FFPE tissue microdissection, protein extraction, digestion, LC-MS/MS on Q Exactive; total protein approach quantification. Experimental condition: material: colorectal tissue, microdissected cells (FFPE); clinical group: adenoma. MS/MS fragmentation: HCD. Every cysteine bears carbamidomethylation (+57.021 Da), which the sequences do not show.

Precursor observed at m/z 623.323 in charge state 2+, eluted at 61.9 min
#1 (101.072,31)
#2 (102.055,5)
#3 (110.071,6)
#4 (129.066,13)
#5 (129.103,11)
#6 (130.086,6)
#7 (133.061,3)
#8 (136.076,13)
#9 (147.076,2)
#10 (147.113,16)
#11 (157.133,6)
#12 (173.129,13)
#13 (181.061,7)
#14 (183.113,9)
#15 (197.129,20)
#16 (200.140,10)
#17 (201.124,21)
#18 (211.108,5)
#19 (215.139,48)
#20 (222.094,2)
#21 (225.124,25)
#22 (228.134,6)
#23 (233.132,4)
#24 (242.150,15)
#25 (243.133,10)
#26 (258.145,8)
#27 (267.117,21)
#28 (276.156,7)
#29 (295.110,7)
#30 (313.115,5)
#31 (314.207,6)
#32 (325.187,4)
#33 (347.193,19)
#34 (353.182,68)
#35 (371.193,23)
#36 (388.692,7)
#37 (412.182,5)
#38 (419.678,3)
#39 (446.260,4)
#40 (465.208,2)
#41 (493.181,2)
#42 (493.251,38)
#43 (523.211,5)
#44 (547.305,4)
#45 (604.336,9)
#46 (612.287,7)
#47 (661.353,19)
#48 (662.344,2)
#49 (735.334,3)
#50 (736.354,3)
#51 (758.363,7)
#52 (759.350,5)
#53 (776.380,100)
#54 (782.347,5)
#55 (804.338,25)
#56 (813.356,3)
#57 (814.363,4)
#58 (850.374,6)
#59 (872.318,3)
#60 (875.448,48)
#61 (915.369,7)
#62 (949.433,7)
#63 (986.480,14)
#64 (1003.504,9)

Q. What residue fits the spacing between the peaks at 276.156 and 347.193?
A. Gap 71.037: alanine (A), residue mass 71.037.

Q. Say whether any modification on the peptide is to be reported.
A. Yes, this peptide carries deamidation on N5.

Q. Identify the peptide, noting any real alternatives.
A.
1. EIQVN[Deamidated]GGTVAEK	99%

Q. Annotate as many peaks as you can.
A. 101.072 [imm Q]; 102.055 [a(1)]; 129.103 [y(1)-H2O]; 130.086 [y(1)-NH3]; 147.113 [y(1)]; 173.129 [TV-CO internal]; 183.113 [TV-H2O internal]; 200.140 [QV-CO internal]; 201.124 [TV internal]; 215.139 [a(2)]; 225.124 [b(2)-H2O]; 228.134 [QV internal]; 242.150 [IQ internal]; 243.133 [b(2)]; 258.145 [y(2)-H2O]; 276.156 [y(2)]; 347.193 [y(3)]; 353.182 [b(3)-H2O]; 371.193 [b(3)]; 388.692 [y(8)²⁺]; 446.260 [y(4)]; 493.251 [y(10)-H2O²⁺]; 547.305 [y(5)]; 604.336 [y(6)]; 661.353 [y(7)]; 758.363 [y(8)-H2O]; 759.350 [y(8)-NH3]; 776.380 [y(8)]; 875.448 [y(9)]; 986.480 [y(10)-NH3]; 1003.504 [y(10)]

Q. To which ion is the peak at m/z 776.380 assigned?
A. The peak at m/z 776.380 belongs to y(8), i.e. the last 8 residues (NGGTVAEK), charge 1+.